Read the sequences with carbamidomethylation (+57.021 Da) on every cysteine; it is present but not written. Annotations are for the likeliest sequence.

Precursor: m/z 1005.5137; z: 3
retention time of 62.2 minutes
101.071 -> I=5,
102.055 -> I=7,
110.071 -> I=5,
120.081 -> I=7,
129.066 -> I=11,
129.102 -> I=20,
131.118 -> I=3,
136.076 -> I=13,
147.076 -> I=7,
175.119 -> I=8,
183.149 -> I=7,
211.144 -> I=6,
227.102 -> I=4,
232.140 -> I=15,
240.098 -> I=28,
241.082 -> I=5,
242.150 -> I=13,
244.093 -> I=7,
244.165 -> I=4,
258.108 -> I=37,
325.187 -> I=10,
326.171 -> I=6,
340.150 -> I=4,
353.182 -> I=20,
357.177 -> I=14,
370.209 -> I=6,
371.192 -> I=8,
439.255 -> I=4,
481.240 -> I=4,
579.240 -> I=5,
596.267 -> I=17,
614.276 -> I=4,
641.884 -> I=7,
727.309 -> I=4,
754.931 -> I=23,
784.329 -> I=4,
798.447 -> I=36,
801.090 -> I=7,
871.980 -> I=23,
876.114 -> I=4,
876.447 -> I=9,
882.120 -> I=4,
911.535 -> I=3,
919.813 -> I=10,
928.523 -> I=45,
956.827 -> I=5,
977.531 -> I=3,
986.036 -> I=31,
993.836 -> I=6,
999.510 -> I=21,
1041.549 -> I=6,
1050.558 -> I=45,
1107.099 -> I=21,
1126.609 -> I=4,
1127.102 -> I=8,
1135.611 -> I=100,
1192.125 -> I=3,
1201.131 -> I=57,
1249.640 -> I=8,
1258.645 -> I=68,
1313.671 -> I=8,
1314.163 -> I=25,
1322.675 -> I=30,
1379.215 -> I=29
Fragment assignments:
175.119	y1
232.140	y2
798.447	y8
911.535	y9
641.884	y12^2+
754.931	y14^2+
871.980	y16^2+
928.523	y17^2+
986.036	y18^2+
1050.558	y19^2+
1107.099	y20^2+
1135.611	y21^2+
1201.131	y22^2+
1258.645	y23^2+
1322.675	y24^2+
882.120	y24^3+
1379.215	y25^2+
919.813	y25^3+
258.108	b2
371.192	b3
614.276	b5
977.531	y18-NH3^2+
1041.549	y19-H2O^2+
1126.609	y21-H2O^2+
1127.102	y21-NH3^2+
1192.125	y22-H2O^2+
1249.640	y23-H2O^2+
1313.671	y24-H2O^2+
1314.163	y24-NH3^2+
240.098	b2-H2O
241.082	b2-NH3
353.182	b3-H2O
481.240	b4-H2O
596.267	b5-H2O
727.309	b6-H2O
784.329	b7-H2O
102.055	a1
999.510	prec-H2O^3+
183.149	internal-LP-CO
211.144	internal-LP
227.102	internal-PE
242.150	internal-QL
244.093	internal-QD
357.177	internal-LQD
370.209	internal-QLQ
101.071	immonium Q
120.081	immonium F
Interpretation: EQLQDMGLEDLFSPEKSRLPGIVAEGR (0.99)
Molecular formula: C130H212N36O44S | Theoretical neutral mass: 3013.5179 Da | Matched intensity: 87% | Backbone bonds with an ion: 16 of 26 | Protein: Antithrombin-III (SERPINC1, P41361) | Position in protein: 366-392 | Observed mass: 3013.519 Da | Order taken from the database: E1-Q2, F12-S13, P14-E15, K16-R18, P20-E25

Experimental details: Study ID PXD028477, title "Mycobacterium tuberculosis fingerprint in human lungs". Species in the dataset: Homo sapiens and Mycobacterium tuberculosis H37Rv. Sample details: material: exhaled breath condensate; extract: total protein, trypsin digest. Enzyme used for proteolysis: trypsin. These spectra were measured on Q Exactive HF-X.